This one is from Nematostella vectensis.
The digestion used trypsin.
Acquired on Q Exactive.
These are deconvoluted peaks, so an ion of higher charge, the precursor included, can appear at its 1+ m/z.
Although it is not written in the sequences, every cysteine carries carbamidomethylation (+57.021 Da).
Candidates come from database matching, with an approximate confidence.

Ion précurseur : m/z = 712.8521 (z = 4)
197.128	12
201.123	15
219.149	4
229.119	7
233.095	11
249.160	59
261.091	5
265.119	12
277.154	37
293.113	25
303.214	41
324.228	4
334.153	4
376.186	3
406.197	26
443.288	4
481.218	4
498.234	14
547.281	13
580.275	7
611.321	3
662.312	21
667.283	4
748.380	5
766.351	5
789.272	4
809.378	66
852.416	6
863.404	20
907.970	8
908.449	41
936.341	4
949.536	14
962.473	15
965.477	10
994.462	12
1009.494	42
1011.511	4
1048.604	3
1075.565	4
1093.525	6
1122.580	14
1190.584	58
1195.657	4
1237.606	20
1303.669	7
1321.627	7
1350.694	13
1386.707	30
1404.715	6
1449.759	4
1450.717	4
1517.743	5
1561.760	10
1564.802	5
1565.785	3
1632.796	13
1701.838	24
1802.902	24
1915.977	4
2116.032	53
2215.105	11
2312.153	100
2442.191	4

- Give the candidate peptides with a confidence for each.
  1. IYEMPVWDIHDVLDITVFDEDKR (confidence 99%)

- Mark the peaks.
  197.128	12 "int PV"
201.123	15 "int TV"
219.149	4 "unassigned"
229.119	7 "int DI"
233.095	11 "int EM-CO"
249.160	59 "a2+"
261.091	5 "int EM"
265.119	12 "int YE-CO"
277.154	37 "b2+"
293.113	25 "int YE"
303.214	41 "y2+"
324.228	4 "unassigned"
334.153	4 "unassigned"
376.186	3 "unassigned"
406.197	26 "b3+"
443.288	4 "unassigned"
481.218	4 "unassigned"
498.234	14 "int PVWD"
547.281	13 "y4+"
580.275	7 "unassigned"
611.321	3 "int PVWDI"
662.312	21 "y5+"
667.283	4 "unassigned"
748.380	5 "int PVWDIH"
766.351	5 "unassigned"
789.272	4 "unassigned"
809.378	66 "y6+"
852.416	6 "unassigned"
863.404	20 "unassigned"
907.970	8 "y15++"
908.449	41 "y7+"
936.341	4 "unassigned"
949.536	14 "unassigned"
962.473	15 "unassigned"
965.477	10 "y16++"
994.462	12 "unassigned"
1009.494	42 "y8+"
1011.511	4 "b17-H2O++"
1048.604	3 "unassigned"
1075.565	4 "unassigned"
1093.525	6 "unassigned"
1122.580	14 "y9+"
1190.584	58 "unassigned"
1195.657	4 "unassigned"
1237.606	20 "y10+"
1303.669	7 "unassigned"
1321.627	7 "unassigned"
1350.694	13 "y11+"
1386.707	30 "unassigned"
1404.715	6 "unassigned"
1449.759	4 "y12+"
1450.717	4 "unassigned"
1517.743	5 "unassigned"
1561.760	10 "unassigned"
1564.802	5 "unassigned"
1565.785	3 "unassigned"
1632.796	13 "unassigned"
1701.838	24 "y14+"
1802.902	24 "unassigned"
1915.977	4 "unassigned"
2116.032	53 "y17+"
2215.105	11 "y18+"
2312.153	100 "y19+"
2442.191	4 "unassigned"

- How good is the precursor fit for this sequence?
  Calculation gives m/z 712.8520, hence an error of +0.1 ppm.

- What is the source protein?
  C2 domain-containing protein (NEMVEDRAFT_v1g91324, A7RS41), residues 354 to 376.

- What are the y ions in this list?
  y2, y4, y5, y6, y7, y8, y9, y10, y11, y12, y14, y15, y16, y17, y18 and y19.

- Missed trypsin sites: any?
  The missed-cleavage count is 1, with no cut after K22.